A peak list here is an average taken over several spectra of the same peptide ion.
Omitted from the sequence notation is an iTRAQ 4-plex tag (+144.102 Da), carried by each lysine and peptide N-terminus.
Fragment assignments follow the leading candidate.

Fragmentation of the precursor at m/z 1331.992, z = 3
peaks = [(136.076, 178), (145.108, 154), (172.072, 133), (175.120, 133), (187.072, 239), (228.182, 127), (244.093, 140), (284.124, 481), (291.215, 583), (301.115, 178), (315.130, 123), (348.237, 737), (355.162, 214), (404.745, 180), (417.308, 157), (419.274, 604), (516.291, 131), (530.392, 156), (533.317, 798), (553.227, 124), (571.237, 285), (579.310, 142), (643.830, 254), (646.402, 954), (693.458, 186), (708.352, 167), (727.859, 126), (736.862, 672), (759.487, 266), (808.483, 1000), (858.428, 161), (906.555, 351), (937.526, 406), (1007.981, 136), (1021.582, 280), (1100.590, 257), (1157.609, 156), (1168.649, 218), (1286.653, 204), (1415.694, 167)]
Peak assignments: 291.22 (y1+ +K); 348.24 (y2+ +G); 419.27 (y3+ +A); 533.32 (y4+ +N); 646.40 (y5+ +L); 759.49 (y6+ +I); 906.56 (y7+ +F); 1021.58 (y8+ +D); 1168.65 (y9+ +F); 417.31 (b1+ +K); 530.39 (b2+ +L); 693.46 (b3+ +Y); 808.48 (b4+ +D); 404.75 (b4++); 937.53 (b5+ +E); 1100.59 (b6+ +Y); 1157.61 (b7+ +G); 579.31 (b7++); 1286.65 (b8+ +E); 643.83 (b8++); 1415.69 (b9+ +E); 708.35 (b9++); 736.86 (b10++ +G); 1007.98 (b15++); 516.29 (y4-NH3+); 727.86 (b10-H2O++); 172.07 (internal NG); 187.07 (internal GE); 244.09 (internal EN); 284.12 (internal PAD); 301.12 (internal ENG); 315.13 (internal GEQ); 355.16 (internal EQP); 571.24 (internal PADATD); 136.08 (imm(Y)); 145.11 (tag ion)
Proposed peptide: KLYDEYGEEGLENGEQPADATDLFDFILNAGK (prob. 99%)
Elemental formula: C170[13C]9H269N40[15N]3O60; Backbone bonds with an ion: 20 of 31; Order not fixed by the main ion series: L11-E15, Q16-L23

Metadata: Taxon: Plasmodium falciparum. The fragmentation method was HCD.